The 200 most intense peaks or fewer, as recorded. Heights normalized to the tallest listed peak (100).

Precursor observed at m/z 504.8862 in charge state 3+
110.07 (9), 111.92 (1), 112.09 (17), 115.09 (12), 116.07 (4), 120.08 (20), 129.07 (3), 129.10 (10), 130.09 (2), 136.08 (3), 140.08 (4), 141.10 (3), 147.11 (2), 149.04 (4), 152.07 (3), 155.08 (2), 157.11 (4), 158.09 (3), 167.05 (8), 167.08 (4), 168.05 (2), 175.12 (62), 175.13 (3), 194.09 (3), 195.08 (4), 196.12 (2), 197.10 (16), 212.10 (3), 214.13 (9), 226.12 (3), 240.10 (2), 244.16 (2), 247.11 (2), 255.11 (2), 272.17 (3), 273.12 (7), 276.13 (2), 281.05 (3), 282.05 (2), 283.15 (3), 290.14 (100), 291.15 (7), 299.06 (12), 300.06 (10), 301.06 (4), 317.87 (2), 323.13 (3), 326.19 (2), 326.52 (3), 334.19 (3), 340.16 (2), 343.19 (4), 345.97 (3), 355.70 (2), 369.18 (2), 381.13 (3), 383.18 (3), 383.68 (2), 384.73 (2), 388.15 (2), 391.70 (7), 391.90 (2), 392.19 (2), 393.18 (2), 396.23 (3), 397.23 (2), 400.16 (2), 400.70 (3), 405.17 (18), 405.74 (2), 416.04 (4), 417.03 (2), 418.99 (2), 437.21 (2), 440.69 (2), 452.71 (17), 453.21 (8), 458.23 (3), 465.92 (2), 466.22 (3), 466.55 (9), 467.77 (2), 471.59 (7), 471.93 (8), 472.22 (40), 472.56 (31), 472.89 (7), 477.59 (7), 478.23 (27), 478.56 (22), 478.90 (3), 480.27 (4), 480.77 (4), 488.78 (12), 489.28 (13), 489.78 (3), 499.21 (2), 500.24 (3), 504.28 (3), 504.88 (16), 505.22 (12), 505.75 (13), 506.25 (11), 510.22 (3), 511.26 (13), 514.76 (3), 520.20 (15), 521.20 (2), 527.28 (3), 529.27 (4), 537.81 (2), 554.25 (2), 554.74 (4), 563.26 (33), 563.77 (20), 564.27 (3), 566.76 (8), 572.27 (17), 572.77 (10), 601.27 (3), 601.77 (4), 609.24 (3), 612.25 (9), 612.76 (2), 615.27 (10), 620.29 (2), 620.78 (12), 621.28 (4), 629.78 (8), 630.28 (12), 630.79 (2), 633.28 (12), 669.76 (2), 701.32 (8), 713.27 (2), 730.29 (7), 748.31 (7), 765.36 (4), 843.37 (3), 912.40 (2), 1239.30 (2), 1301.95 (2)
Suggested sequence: GRS(ph)IDRDLDDDR (confidence 0.99)
Modifications: phosphorylation on S3
Formula: C55H94N21O27P
Mass error: +0.1 ppm
Intensity explained: 56%
Stretches of unproven order: G1-R2
Marked peaks: y2 290.14 | y1 175.12 | precursor-H3PO4 3+ 472.22 | b10-H3PO4 2+ 563.26 | precursor-H3PO4 3+ 13C 472.56 | b10-H3PO4 2+ 13C 563.77 | y3 405.17 | imm. R-NH3 112.09 | y7 2+ 452.71 | precursor 3+ 504.88 | b2-NH3 197.10 | y4 520.20 | b5-H3PO4 511.26 | y5 633.28 | precursor 3+ 13C 505.22 | b11-H3PO4 2+ 620.78 | y5-H2O 615.27 | b10 2+ 612.25 | b2 214.13 | y7 2+ 13C 453.21 | y9 2+ 566.76 | y6 748.31 | y6-H2O 730.29 | y2 13C 291.15 | b7-H3PO4 2+ 391.70 | precursor-H3PO4 3+ 13C2 472.89 | y2-NH3 273.12 | b9 2+ 554.74 | y1-H2O 157.11 | y10-H3PO4 2+ 13C 601.77 | b11-H3PO4 2+ 13C 621.28 | b3-H3PO4 283.15 | y10-H3PO4 2+ 601.27 | y8 2+ 510.22 | y1-NH3 158.09 | b10-H3PO4 2+ 13C2 564.27 | b6-H3PO4 2+ 334.19 | b4-H3PO4 396.23 | b5 609.24 | internal IDRD 500.24 | b3 381.13 | b10 2+ 13C 612.76 | b11 2+ 669.76 | b7 2+ 440.69 | y3-NH3 388.15 | precursor-NH3 3+ 499.21 | y4 13C 521.20 | b2-H2O 196.12

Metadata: In terms of species, the sample is from Xenopus tropicalis. Sample conditions: material: whole embryo lysate, soluble fraction; genotype: mink1 crispant; treatment: Cas9 with mink1 sgRNA injection; time: stage 10. Source instrument: LTQ Orbitrap Elite.